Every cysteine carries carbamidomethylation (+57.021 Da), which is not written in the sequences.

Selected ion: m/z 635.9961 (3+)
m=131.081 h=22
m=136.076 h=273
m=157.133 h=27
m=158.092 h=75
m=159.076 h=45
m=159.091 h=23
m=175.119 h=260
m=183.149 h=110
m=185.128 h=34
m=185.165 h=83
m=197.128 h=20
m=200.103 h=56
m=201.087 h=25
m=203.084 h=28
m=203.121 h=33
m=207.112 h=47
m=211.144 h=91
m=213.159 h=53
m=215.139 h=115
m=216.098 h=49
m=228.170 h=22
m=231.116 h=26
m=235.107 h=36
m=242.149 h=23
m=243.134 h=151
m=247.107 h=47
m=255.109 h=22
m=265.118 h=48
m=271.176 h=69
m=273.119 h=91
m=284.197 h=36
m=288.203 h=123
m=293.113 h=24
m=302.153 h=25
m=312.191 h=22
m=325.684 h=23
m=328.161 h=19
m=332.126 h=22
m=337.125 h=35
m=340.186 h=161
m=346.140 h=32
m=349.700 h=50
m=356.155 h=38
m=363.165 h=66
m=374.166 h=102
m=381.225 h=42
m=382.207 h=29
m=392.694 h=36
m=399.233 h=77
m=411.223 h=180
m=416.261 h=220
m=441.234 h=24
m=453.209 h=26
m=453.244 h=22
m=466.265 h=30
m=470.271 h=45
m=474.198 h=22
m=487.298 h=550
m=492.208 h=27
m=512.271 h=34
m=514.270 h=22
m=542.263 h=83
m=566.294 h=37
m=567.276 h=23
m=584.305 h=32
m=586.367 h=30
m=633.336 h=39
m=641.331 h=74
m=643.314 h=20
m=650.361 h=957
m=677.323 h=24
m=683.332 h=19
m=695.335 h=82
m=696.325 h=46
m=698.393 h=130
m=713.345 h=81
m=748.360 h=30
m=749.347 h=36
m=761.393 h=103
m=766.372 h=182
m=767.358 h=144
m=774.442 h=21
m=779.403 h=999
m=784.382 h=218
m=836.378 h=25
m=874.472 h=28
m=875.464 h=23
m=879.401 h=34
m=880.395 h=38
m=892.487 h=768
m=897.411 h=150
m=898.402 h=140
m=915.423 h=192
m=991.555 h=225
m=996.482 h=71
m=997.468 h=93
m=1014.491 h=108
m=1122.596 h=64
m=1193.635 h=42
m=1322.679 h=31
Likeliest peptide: TGNTPLEAMVIEYAQLR
Probability: 99%
Molecular formula: C83H136N22O27S | Theoretical neutral mass: 1904.9666 Da | Precursor error: -0.1 ppm | Bonds covered: 14 of 16 | Protein match: Pyruvate carboxyltransferase (Cthe_3157, A3DK73) | Location: 298-314 | Species: Acetivibrio thermocellus | Observed mass: 1904.966 Da | Order taken from the database: T1-G2, P5-L6
Fragment matches:
m/z 175.119: y1
m/z 288.203: y2
m/z 416.261: y3
m/z 487.298: y4
m/z 650.361: y5
m/z 325.684: y5²⁺
m/z 779.403: y6
m/z 892.487: y7
m/z 991.555: y8
m/z 1122.596: y9
m/z 1193.635: y10
m/z 1322.679: y11
m/z 159.076: b2
m/z 273.119: b3
m/z 374.166: b4
m/z 584.305: b6
m/z 713.345: b7
m/z 784.382: b8
m/z 915.423: b9
m/z 1014.491: b10
m/z 158.092: y1-NH3
m/z 271.176: y2-NH3
m/z 399.233: y3-NH3
m/z 470.271: y4-NH3
m/z 633.336: y5-NH3
m/z 761.393: y6-H2O
m/z 875.464: y7-NH3
m/z 255.109: b3-H2O
m/z 356.155: b4-H2O
m/z 453.209: b5-H2O
m/z 566.294: b6-H2O
m/z 567.276: b6-NH3
m/z 695.335: b7-H2O
m/z 696.325: b7-NH3
m/z 766.372: b8-H2O
m/z 767.358: b8-NH3
m/z 897.411: b9-H2O
m/z 898.402: b9-NH3
m/z 996.482: b10-H2O
m/z 997.468: b10-NH3
m/z 131.081: a2
m/z 183.149: int. PL-CO
m/z 185.165: int. VI-CO
m/z 200.103: int. AQ
m/z 201.087: int. EA
m/z 203.084: int. AM
m/z 203.121: int. MV-CO
m/z 207.112: int. YA-CO
m/z 211.144: int. PL
m/z 213.159: int. VI
m/z 215.139: int. LE-CO
m/z 216.098: int. NT
m/z 231.116: int. MV
m/z 235.107: int. YA
m/z 242.149: int. QL
m/z 243.134: int. LE
m/z 265.118: int. EY-CO
m/z 293.113: int. EY
m/z 302.153: int. AMV
m/z 312.191: int. TPL
m/z 332.126: int. EAM
m/z 340.186: int. PLE
m/z 363.165: int. YAQ
m/z 411.223: int. PLEA
m/z 441.234: int. TPLE
m/z 492.208: int. EYAQ
m/z 542.263: int. PLEAM
m/z 641.331: int. PLEAMV
m/z 136.076: Imm-Y

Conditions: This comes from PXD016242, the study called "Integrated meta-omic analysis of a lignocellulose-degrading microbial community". Sample details: organism: SEM1b microbial consortium (Ruminiclostridium thermocellum, Coprothermobacter proteolyticus, Methanothermobacter thermautotrophicus and others); material: cells from culture; medium: spruce cellulose medium; time: 18 h. The peptides result from digestion with trypsin. Mass spectrometer Q Exactive, fragmentation HCD.